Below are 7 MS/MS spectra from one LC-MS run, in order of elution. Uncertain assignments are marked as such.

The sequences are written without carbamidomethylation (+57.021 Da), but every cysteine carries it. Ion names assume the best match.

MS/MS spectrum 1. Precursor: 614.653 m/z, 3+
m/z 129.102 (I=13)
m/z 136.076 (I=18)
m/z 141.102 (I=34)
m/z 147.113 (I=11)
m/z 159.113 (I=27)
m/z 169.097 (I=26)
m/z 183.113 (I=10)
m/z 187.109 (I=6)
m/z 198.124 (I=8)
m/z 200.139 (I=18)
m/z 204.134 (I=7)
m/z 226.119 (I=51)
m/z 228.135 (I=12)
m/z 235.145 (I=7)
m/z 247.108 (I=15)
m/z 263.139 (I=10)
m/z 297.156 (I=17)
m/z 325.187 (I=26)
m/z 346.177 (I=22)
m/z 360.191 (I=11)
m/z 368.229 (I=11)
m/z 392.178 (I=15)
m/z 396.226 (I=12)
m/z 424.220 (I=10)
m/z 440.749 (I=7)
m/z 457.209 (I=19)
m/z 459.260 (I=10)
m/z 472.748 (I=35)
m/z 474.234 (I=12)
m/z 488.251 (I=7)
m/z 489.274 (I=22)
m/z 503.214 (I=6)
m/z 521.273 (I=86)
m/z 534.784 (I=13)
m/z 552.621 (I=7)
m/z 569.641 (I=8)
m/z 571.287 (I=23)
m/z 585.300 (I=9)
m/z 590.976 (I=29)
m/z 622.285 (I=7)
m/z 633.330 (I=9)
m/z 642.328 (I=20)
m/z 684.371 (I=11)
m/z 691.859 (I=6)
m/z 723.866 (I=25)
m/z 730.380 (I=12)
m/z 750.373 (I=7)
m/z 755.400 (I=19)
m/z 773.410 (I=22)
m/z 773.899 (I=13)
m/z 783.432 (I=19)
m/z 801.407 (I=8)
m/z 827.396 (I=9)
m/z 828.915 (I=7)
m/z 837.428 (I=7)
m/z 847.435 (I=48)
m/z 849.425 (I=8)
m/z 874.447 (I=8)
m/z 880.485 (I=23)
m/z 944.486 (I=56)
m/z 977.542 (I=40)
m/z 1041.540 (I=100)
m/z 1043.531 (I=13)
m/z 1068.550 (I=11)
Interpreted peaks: y1 +K = 147.113, y5 = 622.285, y6 +K = 750.373, y7 +P = 847.435, y7^2 = 424.220, y8 +P = 944.486, y8^2 = 472.748, y9 +P = 1041.540, y9^2 = 521.273, y11^2 +T(+27.99)I = 642.328, y12^2 +Y = 723.866, y13^2 +V = 773.410, y14^2 +Q = 837.428, y15^3 +P = 590.976, b2 +AP = 169.097, b3 +Q = 297.156, b4 +V = 396.226, b7 +YT(+27.99)I = 801.407, y1-18 = 129.102, y2-18 = 200.139, y7-64 = 783.432, y8-64 = 880.485, y8-64^2 = 440.749, y9-64 = 977.542, y9-64^2 = 489.274, y11-18^2 = 633.330, y14-17^2 = 828.915, b13-18^2 = 730.380, a2 = 141.102, a4 = 368.229, internal PQ-28 = 198.124, internal PQ = 226.119, internal QV = 228.135, internal VY-28 = 235.145, internal VY = 263.139, internal PQV = 325.187, internal PQVY = 488.251, Y immonium = 136.076
Putative IDs:
1. APQVYT(+27.99)IPPPKEQM(+15.99)AK (fairly high, 85%)
2. other (very low, 15%)
Monoisotopic mass: 1840.9393 Da
Precursor neutral mass: 1840.937 Da

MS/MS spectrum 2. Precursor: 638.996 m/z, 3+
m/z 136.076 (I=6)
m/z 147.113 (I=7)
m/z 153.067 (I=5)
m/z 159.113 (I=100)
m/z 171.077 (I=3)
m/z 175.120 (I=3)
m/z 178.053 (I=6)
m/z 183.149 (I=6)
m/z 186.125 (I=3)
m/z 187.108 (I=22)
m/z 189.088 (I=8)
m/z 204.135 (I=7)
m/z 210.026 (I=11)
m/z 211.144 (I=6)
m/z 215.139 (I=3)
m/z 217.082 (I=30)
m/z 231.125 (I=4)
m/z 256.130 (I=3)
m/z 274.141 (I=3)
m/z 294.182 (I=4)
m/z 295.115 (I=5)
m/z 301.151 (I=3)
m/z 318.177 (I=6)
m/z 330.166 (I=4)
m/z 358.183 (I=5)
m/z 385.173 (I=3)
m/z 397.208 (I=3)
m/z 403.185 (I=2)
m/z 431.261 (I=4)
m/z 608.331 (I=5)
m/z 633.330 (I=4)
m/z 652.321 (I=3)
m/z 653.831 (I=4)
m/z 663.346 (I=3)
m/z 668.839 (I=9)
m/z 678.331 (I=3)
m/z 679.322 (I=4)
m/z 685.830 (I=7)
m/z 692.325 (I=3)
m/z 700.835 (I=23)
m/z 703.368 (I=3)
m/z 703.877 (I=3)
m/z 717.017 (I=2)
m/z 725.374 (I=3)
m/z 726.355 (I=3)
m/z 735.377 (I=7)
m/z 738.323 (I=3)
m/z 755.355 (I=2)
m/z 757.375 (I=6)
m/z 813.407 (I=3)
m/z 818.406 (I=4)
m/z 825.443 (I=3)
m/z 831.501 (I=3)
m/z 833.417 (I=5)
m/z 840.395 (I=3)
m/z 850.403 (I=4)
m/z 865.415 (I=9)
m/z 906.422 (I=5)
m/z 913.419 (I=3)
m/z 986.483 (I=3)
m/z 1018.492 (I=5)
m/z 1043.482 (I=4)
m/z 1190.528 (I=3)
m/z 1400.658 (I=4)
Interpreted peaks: nothing assigned
Putative IDs: unknown
Precursor neutral mass: 1913.966 Da

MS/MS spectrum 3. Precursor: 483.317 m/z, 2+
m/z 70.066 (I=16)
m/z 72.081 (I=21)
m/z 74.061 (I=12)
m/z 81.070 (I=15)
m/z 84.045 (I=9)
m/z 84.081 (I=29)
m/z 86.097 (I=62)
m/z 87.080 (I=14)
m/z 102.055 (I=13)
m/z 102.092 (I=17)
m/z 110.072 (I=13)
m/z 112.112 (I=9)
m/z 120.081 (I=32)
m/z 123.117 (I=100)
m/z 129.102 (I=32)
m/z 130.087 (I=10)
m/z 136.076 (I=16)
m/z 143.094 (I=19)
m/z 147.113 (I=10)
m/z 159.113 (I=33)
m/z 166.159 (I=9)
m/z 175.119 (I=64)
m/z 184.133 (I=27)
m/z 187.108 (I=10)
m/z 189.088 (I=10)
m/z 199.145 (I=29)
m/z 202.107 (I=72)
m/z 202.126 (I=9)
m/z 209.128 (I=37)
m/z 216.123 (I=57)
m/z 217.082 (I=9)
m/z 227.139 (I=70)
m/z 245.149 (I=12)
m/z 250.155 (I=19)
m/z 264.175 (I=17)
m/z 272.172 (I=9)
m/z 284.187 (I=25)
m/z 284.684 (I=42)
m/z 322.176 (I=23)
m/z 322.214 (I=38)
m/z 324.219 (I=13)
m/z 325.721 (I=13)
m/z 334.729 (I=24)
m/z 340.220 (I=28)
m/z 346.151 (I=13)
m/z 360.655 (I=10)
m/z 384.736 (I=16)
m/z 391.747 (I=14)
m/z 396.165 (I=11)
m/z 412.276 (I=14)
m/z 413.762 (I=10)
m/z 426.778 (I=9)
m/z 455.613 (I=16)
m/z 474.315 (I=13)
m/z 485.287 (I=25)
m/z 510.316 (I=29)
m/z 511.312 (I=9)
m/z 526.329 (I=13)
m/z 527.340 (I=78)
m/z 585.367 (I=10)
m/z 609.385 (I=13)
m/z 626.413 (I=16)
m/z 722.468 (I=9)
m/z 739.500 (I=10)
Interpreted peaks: y1 +R = 175.119, y4 +PVR = 527.340, y4^2 = 264.175, y5 +V = 626.413, y6 +I = 739.500, y7^2 +S = 413.762, b2 +(+26.02)-LS = 227.139, b3 +I = 340.220, y3-18 = 412.276, y4-17 = 510.316, y5-17 = 609.385, y6-17 = 722.468, b2-18 = 209.128, b3-18 = 322.214, a1 = 112.112, a2 = 199.145, p-18^2 = 474.315, P immonium = 70.066, V immonium = 72.081, L/I immonium = 86.097
Putative IDs:
1. (+26.02)-LSIVPVRR (fairly high, 90%)
Monoisotopic mass: 964.6182 Da
Precursor neutral mass: 964.619 Da

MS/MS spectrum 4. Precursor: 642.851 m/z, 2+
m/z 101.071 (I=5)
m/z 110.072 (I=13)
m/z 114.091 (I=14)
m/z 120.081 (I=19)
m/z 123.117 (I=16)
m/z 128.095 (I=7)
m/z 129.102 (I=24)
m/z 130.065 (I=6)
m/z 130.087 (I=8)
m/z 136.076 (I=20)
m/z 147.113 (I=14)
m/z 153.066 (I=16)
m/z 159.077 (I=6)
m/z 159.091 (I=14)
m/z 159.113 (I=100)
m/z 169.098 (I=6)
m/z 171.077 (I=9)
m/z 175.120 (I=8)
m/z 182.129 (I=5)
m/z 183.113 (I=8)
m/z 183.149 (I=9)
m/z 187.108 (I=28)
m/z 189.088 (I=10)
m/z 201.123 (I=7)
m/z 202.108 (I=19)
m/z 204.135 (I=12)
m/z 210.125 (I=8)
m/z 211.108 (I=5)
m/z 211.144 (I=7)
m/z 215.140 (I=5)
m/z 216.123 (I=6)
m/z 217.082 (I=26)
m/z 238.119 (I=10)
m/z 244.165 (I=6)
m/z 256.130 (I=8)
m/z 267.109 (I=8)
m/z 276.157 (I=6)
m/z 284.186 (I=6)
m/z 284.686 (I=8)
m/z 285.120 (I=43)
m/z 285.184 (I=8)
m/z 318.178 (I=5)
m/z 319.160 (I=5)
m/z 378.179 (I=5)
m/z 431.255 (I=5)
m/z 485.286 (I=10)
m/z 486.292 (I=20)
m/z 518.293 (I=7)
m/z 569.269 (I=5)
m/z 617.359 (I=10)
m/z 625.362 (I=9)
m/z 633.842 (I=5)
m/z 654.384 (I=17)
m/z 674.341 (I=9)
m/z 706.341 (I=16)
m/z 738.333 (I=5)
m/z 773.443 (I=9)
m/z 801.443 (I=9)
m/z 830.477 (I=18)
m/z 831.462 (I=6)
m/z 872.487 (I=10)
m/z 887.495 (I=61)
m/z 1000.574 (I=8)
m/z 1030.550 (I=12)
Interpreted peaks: y1 +R = 175.120, y4 +TIE = 518.293, y5 +V = 617.359, y7 +GV = 773.443, y8 +G = 830.477, y9 +G = 887.495, y10 +L = 1000.574, b2 +(+42.01)-AG = 171.077, b3 +N = 285.120, b7 = 569.269, b2-18 = 153.066, b3-18 = 267.109, p-18^2 = 633.842
Putative IDs:
1. (+42.01)-AGNLGGGVVTIER (fairly high, 85%)
2. other (very low, 15%)
Monoisotopic mass: 1283.6834 Da
Protein: Large ribosomal subunit protein eL22 (Rpl22, P67984)
Precursor neutral mass: 1283.687 Da

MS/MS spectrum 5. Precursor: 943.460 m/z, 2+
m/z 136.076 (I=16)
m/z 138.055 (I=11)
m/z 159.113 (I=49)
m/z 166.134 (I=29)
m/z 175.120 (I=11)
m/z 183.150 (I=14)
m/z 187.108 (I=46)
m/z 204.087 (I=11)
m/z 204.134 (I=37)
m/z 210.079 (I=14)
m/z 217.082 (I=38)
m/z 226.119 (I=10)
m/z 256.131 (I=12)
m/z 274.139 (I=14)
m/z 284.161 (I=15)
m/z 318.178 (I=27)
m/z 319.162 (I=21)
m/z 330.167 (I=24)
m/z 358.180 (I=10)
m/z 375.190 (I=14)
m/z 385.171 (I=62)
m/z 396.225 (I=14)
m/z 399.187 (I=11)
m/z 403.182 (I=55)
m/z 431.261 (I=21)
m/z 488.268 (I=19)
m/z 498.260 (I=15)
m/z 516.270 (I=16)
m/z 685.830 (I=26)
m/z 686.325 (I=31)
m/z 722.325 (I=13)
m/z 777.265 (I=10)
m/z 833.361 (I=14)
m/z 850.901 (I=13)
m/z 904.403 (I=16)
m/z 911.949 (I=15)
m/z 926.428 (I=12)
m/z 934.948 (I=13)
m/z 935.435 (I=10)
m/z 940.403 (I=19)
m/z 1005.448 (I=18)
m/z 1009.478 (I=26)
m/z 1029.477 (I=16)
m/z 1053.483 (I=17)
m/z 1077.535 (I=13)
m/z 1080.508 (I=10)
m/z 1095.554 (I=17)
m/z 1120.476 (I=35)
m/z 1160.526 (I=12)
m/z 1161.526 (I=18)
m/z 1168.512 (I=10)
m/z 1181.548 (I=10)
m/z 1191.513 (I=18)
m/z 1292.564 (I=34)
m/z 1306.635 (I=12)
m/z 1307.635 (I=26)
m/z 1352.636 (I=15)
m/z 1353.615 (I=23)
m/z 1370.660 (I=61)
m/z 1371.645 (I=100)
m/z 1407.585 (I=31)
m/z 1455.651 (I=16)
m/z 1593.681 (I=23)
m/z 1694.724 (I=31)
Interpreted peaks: y2 +GK = 204.134, y3 +N = 318.178, y4 +L = 431.261, y8 = 1029.477, y9 +M = 1160.526, y11 +PI = 1370.660, y11^2 = 685.830, b2 +SV = 187.108, b3 +S = 274.139, b4 +E = 403.182, b5 +L = 516.270, b12 = 1455.651, y11-18 = 1352.636, y11-17 = 1353.615, b3-18 = 256.131, b4-18 = 385.171, b5-18 = 498.260, a2 = 159.113, a4 = 375.190, a5 = 488.268, p-17^2 = 934.948, internal SEL = 330.167, internal PIMHQD = 722.325
Putative IDs:
1. SVSELPIMHQDW(+31.99)LNGK (fairly high, 85%)
2. other (very low, 15%)
Monoisotopic mass: 1884.9040 Da
Precursor neutral mass: 1884.905 Da

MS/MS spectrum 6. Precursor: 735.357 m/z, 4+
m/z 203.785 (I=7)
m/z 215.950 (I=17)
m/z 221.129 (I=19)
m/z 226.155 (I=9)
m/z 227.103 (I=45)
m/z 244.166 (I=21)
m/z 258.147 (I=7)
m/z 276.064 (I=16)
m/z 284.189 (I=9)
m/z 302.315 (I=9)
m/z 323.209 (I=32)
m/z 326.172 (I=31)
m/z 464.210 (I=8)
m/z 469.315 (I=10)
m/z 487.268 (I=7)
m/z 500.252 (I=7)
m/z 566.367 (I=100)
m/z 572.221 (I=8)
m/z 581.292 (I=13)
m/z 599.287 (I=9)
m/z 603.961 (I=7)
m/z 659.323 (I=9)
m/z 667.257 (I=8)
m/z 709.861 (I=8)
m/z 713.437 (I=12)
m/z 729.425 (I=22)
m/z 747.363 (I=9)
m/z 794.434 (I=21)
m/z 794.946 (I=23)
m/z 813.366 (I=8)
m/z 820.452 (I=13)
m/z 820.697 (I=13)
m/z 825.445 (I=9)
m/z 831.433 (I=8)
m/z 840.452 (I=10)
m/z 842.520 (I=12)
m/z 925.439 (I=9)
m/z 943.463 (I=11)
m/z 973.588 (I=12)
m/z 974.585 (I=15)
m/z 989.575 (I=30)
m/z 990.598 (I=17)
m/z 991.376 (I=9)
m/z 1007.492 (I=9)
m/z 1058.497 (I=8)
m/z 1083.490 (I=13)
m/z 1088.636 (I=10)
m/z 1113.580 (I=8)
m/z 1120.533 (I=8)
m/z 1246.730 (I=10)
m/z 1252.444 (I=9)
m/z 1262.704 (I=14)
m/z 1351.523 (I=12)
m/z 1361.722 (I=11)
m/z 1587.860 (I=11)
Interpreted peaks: nothing assigned
Putative IDs: not identified
Precursor neutral mass: 2937.399 Da

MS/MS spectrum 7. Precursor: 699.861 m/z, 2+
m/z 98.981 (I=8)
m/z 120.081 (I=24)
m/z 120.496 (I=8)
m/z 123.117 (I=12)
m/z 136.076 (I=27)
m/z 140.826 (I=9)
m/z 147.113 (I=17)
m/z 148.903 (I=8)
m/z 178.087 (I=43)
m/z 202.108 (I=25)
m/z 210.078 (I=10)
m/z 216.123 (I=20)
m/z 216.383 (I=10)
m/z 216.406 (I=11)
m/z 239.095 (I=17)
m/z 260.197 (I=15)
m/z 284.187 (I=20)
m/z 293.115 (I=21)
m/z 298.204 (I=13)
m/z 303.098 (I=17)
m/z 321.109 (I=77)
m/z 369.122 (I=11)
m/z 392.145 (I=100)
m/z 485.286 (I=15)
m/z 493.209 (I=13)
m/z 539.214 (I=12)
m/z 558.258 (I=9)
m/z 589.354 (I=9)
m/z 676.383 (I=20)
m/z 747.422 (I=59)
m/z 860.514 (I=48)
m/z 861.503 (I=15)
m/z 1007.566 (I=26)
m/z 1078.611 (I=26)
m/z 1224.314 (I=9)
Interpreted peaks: y1 +K = 147.113, y2 +I = 260.197, y5 +ESL = 589.354, y6 +S = 676.383, y7 +A = 747.422, y8 +L = 860.514, y9 +F = 1007.566, y10 +A = 1078.611, b2 +(+42.01)-YD = 321.109, b3 +A = 392.145, b4 +F = 539.214, b2-18 = 303.098, a1 = 178.087, a2 = 293.115, F immonium = 120.081, Y immonium = 136.076
Putative IDs:
1. (+42.01)-YDAFLASESLIK (fairly high, 85%)
2. other (very low, 15%)
Monoisotopic mass: 1397.7078 Da
Protein: Large ribosomal subunit protein uL1 (Rpl10a, P53026)
Precursor neutral mass: 1397.707 Da

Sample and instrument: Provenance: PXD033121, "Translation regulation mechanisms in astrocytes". Source species: Mus musculus. Protease used: trypsin. Tandem mass spectra were obtained on Q Exactive HF by means of HCD fragmentation.